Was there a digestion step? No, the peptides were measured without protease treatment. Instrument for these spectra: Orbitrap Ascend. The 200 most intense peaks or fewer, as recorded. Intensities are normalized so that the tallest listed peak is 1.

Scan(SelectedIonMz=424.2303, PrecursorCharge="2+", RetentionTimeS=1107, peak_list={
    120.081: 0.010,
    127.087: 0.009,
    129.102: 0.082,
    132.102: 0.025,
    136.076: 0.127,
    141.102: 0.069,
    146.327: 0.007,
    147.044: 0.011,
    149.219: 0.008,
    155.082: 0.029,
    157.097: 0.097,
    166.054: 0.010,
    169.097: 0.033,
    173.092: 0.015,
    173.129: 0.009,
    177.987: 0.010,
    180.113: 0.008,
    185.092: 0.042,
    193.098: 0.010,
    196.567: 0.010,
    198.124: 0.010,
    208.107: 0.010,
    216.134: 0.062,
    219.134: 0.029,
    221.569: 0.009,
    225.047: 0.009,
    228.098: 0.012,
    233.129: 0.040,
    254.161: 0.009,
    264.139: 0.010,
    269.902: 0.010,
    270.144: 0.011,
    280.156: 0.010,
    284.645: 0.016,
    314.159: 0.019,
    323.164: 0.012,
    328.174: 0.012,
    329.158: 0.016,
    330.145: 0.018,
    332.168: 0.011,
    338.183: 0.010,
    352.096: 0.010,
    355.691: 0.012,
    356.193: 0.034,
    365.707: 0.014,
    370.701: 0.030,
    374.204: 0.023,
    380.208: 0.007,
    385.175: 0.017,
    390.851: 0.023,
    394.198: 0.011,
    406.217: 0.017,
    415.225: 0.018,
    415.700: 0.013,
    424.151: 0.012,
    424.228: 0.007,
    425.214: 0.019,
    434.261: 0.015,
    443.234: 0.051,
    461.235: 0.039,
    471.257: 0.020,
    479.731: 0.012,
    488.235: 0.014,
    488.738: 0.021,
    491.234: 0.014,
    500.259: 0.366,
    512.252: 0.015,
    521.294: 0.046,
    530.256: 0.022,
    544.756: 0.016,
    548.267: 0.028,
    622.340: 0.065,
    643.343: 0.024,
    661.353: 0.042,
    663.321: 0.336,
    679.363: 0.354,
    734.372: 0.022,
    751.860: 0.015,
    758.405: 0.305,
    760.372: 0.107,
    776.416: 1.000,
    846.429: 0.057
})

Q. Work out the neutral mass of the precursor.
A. Take the m/z, subtract 1.00728, multiply what remains by 2, and you get 846.446 Da.

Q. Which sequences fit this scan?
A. APGTSKSSL (confident)

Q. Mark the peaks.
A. y8 (776.42); y7 (679.36); y8-H2O (758.41); a2 (141.10); y6 (622.34); internal-SK (216.13); y5 (521.29); y7-H2O (661.35); b2 (169.10); internal-PG (155.08); y2 (219.13); y1 (132.10); internal-GTSK (374.20); internal-PGTSK (471.26); prec-H2O++ (415.23); y4 (434.26); a3 (198.12); b3-H2O (208.11); internal-PG-CO (127.09); prec++ (424.23)

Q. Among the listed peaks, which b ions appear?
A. b2.

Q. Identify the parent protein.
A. Spermatogenesis-associated protein 31A1 (SPATA31A1, Q5TZJ5), residues 982 to 990; the same sequence is also encoded elsewhere (other genes: 5).